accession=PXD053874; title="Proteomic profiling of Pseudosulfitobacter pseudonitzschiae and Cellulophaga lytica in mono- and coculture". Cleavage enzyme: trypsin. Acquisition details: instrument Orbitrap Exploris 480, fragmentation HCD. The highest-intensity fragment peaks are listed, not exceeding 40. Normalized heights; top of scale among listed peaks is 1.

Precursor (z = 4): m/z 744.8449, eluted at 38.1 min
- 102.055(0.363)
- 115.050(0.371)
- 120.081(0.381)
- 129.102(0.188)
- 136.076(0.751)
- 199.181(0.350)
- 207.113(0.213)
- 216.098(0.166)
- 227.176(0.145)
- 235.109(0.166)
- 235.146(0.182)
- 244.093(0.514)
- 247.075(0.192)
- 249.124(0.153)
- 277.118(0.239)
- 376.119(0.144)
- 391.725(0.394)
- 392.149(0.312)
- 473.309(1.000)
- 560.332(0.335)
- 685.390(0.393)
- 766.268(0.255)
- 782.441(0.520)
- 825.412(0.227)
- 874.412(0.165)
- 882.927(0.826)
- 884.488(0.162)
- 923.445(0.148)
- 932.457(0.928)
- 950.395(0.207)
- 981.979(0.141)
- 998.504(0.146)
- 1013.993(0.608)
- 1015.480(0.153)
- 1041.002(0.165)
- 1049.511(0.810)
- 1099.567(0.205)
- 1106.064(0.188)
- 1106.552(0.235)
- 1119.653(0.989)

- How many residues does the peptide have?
  It has 27 residues.

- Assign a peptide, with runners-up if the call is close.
  1. GGEFEDMIAYVDENGHLTDTPPDPTKK (99%)

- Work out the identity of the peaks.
  473.309 y4, 932.457 y17^2, 882.927 y16^2, 1049.511 y19^2, 136.076 imm. Y, 1013.993 y18^2, 782.441 y7, 244.093 b3, 391.725 y7^2, 685.390 y6, 120.081 imm. F, 115.050 b2, 102.055 imm. E, 392.149 internal FED, 766.268 b7, 277.118 internal EF, 825.412 y15^2, 207.113 internal AY-CO, 950.395 b9, 1099.567 y10, 247.075 internal DM, 129.102 y1-H2O, 235.109 internal AY, 216.098 a3, 874.412 y16-NH3^2, 1041.002 y19-NH3^2, 249.124 internal EF-CO, 376.119 internal EDM

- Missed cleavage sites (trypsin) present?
  1; cleavage was missed after K26.

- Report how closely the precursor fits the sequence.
  The computed m/z is 744.8446; the error is therefore +0.3 ppm.

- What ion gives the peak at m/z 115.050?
  The identity of the m/z 115.050 peak is b2: the first 2 residues (GG), charge 1+.

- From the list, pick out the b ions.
  b2, b3, b7 and b9.